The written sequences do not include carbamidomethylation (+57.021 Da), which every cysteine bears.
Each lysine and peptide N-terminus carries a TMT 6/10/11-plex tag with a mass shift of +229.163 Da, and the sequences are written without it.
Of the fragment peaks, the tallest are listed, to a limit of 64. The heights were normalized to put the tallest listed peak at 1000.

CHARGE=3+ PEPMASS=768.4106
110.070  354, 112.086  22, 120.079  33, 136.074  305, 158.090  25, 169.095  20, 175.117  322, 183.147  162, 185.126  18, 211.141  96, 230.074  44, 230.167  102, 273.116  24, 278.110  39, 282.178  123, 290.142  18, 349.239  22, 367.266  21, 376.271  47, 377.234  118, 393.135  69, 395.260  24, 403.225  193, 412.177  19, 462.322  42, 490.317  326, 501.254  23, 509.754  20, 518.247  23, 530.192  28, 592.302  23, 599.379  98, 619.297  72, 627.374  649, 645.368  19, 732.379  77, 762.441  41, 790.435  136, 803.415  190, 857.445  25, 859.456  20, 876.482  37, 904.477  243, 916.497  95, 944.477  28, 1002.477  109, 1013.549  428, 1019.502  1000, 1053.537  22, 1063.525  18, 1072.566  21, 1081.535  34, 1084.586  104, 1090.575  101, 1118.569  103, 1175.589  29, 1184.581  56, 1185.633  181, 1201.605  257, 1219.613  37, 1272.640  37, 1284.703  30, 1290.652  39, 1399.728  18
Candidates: {"FIHYNDVTAPLALTDLDR": 0.99}
Modified residues: only the fixed ones
Calculated monoisotopic mass: 2302.2160 Da
Explained intensity: 94%
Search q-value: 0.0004
Protein: Pseudouridylate synthase 7 homolog (NEMVEDRAFT_v1g139787, A7T011)
Species: Nematostella vectensis
Interpreted peaks: 175.117 -> y1+ | 290.142 -> y2+ | 403.225 -> y3+ | 518.247 -> y4+ | 619.297 -> y5+ | 732.379 -> y6+ | 803.415 -> y7+ | 916.497 -> y8+ | 1013.549 -> y9+ | 1084.586 -> y10+ | 1185.633 -> y11+ | 1284.703 -> y12+ | 1399.728 -> y13+ | 377.234 -> b1+ | 490.317 -> b2+ | 627.374 -> b3+ | 790.435 -> b4+ | 904.477 -> b5+ | 1019.502 -> b6+ | 1118.569 -> b7+ | 1219.613 -> b8+ | 1290.652 -> b9+ | 158.090 -> y1-NH3+ | 273.116 -> y2-NH3+ | 1002.477 -> b6-NH3+ | 501.254 -> b6-H2O++ | 1201.605 -> b8-H2O+ | 1272.640 -> b9-H2O+ | 349.239 -> a1+ | 462.322 -> a2+ | 599.379 -> a3+ | 762.441 -> a4+ | 876.482 -> a5+ | 1090.575 -> a7+ | 169.095 -> internal AP | 183.147 -> internal PL-CO | 185.126 -> internal LA | 211.141 -> internal PL | 230.074 -> internal ND | 278.110 -> internal YN | 282.178 -> internal APL | 393.135 -> internal YND | 395.260 -> internal PLAL | 530.192 -> internal HYND | 110.070 -> imm. H | 112.086 -> imm. R-NH3 | 120.079 -> imm. F | 136.074 -> imm. Y | 230.167 -> whole tag

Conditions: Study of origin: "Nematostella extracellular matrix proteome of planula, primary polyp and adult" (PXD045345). Sample species: Nematostella vectensis. Digested with trypsin. Which instrument? Q Exactive.